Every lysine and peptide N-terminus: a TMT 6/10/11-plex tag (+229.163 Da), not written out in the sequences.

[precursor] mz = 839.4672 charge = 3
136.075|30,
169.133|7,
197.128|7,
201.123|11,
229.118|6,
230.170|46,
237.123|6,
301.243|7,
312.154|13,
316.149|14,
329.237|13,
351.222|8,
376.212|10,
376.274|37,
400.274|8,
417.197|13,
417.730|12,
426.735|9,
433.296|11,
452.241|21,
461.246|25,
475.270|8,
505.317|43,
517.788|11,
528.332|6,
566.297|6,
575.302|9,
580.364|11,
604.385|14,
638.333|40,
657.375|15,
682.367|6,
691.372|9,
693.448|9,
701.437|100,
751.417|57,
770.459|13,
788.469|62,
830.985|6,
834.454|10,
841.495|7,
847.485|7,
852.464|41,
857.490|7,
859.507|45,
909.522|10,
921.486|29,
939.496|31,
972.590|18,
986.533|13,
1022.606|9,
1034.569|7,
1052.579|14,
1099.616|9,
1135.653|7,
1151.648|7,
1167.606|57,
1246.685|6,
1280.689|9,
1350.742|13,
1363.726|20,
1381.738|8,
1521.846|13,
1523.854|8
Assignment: TGSYLTSLDLTYLASPVEK (99%)
PTMs: only the fixed ones
Elemental formula: C109[13C]8H188N22[15N]2O36
Monoisotopic mass: 2515.3827 Da
Share of listed intensity explained: 71%
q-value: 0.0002
Protein's organism: Drosophila melanogaster
Measured neutral mass: 2515.380 Da
Stretches of unproven order: T1-S3
Labelled peaks: Imm-Y = 136.075, int(PV-CO) = 169.133, int(PV) = 197.128, int(SL) = 201.123, int(LD) = 229.118, tag ion = 230.170, int(SLD) = 316.149, y4++ = 351.222, y1 = 376.274, int(TSLD) = 417.197, b3 = 475.270, y2 = 505.317, y3 = 604.385, b4 = 638.333, y4 = 701.437, b5 = 751.417, y5-H2O = 770.459, y5 = 788.469, b6-H2O = 834.454, y6-H2O = 841.495, b6 = 852.464, y6 = 859.507, b7-H2O = 921.486, b7 = 939.496, y7 = 972.590, b8-H2O = 1034.569, b8 = 1052.579, y8 = 1135.653, b9 = 1167.606, b10 = 1280.689, b11-H2O = 1363.726, b11 = 1381.738

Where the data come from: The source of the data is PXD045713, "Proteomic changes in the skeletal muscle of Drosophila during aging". Sampled organism(s): Drosophila melanogaster. Recorded for this sample: run type: fraction series; strain: w1118; material: thorax (skeletal muscle), male; mixed conditions: age 1 week and 8 weeks; fraction: 2. Digest: trypsin. The instrument was Orbitrap Fusion, and the fragmentation method was HCD.